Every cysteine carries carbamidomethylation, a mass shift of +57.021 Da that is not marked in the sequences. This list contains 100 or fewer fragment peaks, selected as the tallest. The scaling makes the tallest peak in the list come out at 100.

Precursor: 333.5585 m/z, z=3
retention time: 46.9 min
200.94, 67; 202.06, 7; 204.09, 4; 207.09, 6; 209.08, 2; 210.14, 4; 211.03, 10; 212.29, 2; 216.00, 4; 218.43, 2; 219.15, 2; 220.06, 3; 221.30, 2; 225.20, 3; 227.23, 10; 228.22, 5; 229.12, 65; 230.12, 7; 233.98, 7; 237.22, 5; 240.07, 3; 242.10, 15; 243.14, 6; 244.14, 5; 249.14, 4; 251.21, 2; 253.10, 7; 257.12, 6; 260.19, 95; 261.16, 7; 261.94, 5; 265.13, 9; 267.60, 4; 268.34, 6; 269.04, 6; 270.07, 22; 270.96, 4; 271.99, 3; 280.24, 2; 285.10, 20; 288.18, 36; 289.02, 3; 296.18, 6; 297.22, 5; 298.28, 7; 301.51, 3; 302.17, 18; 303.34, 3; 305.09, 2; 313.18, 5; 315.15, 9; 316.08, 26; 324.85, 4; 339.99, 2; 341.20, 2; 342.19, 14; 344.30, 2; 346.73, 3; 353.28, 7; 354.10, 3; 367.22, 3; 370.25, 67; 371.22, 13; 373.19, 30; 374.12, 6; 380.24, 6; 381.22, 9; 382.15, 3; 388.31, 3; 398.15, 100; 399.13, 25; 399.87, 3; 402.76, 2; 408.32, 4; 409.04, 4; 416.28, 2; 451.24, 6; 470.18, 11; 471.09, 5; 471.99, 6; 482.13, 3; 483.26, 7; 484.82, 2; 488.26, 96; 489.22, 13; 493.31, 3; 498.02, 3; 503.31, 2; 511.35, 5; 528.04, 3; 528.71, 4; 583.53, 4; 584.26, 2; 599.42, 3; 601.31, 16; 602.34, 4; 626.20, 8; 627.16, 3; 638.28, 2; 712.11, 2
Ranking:
  KVGILDLLK, 0.98
Modified residues: none; Formula: C47H87N11O12; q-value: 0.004; Organism: Bacillus subtilis; Neutral mass: 997.654 Da; Order not shown by the fragments: K1-G3, L8-K9
What each peak is: 211.03 b(2)-17, 242.10 y(2)-18, 260.19 y(2), 285.10 b(3), 370.25 b(7)^2, 373.19 y(3), 374.12 y(3)+i, 398.15 b(4), 399.13 b(4)+i, 470.18 y(4)-18, 488.26 y(4), 489.22 y(4)+i, 511.35 b(5), 601.31 y(5), 602.34 y(5)+i, 626.20 b(6), 627.16 b(6)+i

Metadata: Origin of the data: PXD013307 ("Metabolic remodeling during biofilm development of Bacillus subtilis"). Material from Bacillus subtilis subsp. subtilis NCIB 3610 = ATCC 6051 = DSM 10 was analysed. Sample details: strain: NCIB 3610; material: pellicle biofilm cells; time: 28 h. Digested with trypsin. Spectra were acquired by HCD fragmentation. Fragments were measured at unit resolution, so match them within 0.5 m/z.